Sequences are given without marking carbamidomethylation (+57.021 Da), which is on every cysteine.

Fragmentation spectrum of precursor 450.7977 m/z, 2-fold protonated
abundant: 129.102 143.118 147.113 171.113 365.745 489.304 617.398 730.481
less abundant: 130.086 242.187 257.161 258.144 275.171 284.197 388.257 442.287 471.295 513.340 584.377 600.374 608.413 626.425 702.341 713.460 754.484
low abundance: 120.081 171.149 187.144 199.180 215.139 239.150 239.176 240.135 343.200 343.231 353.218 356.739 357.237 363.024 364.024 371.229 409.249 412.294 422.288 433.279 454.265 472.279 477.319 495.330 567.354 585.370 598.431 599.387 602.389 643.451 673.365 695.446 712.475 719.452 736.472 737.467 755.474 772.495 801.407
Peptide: GLLKTLQK
Confidence: 99%
Alternatives: none
Mods: none
Precursor mass error: +0.5 ppm
Matched intensity: 85%
Neutral mass: 899.581 Da
Ion assignments:
y_1: 147.113
y_2: 275.171
y_3: 388.257
y_4: 489.304
y_5: 617.398
y_6: 730.481
y_6 2+: 365.745
y_7 2+: 422.288
b_2: 171.113
b_3: 284.197
b_4: 412.294
b_5: 513.340
b_6: 626.425
b_7: 754.484
y_1-H2O: 129.102
y_1-NH3: 130.086
y_2-H2O: 257.161
y_2-NH3: 258.144
y_3-NH3: 371.229
y_4-H2O: 471.295
y_4-NH3: 472.279
y_5-H2O: 599.387
y_5-NH3: 600.374
y_6-H2O: 712.475
y_6-NH3: 713.460
y_6-H2O 2+: 356.739
b_5-H2O: 495.330
b_6-H2O: 608.413
b_7-H2O: 736.472
a_2: 143.118
a_6: 598.431
precursor-NH3 2+: 442.287
int(TL-CO): 187.144
int(TL): 215.139
int(LK): 242.187
int(TLQ): 343.200

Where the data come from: Sample origin: Homo sapiens. Protein digestion was performed with trypsin. Fragmentation by HCD.